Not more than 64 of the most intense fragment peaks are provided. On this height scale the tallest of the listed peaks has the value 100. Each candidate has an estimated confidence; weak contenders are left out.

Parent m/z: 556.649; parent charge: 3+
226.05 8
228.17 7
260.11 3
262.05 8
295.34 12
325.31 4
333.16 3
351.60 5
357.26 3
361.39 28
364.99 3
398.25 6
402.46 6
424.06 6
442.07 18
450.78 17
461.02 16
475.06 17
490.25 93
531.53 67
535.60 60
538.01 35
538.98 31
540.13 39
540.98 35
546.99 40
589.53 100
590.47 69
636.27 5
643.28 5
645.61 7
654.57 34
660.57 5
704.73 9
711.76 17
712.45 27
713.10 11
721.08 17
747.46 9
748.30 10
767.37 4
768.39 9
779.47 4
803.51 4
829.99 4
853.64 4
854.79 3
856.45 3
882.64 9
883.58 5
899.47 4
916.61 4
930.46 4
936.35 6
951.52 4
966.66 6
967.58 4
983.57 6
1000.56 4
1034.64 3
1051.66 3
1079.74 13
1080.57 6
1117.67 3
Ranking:
- NLPEVLLGGVSVEVSR | 90%
PTMs: none
Molecular formula: C73H126N20O24
Calculated monoisotopic mass: 1666.9254 Da
Matched intensity: 43%
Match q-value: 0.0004
Protein: Uncharacterized protein (D5086_000485, A0ACC4CXI1)
Observed mass: 1666.925 Da
Matched peaks:
- 361.39: y3
- 490.25: y4
- 589.53: y5
- 295.34: y5^2
- 721.08: y14^2
- 228.17: b2
- 325.31: b3
- 779.47: b7
- 1079.74: b11
- 540.13: b11^2
- 654.57: b13^2
- 747.46: b15^2
- 531.53: b11-18^2
- 1080.57: b11 isotope

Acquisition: The specimen is from Populus tremula x Populus alba. The sample: strain: INRA 717-1B4; material: leaf; extract: chitin bead affinity pull-down, SDS-PAGE gel slice in-gel tryptic digest. enzyme=trypsin. For these measurements the instrument was LTQ Orbitrap Velos. Fragment tolerance: 0.5 m/z.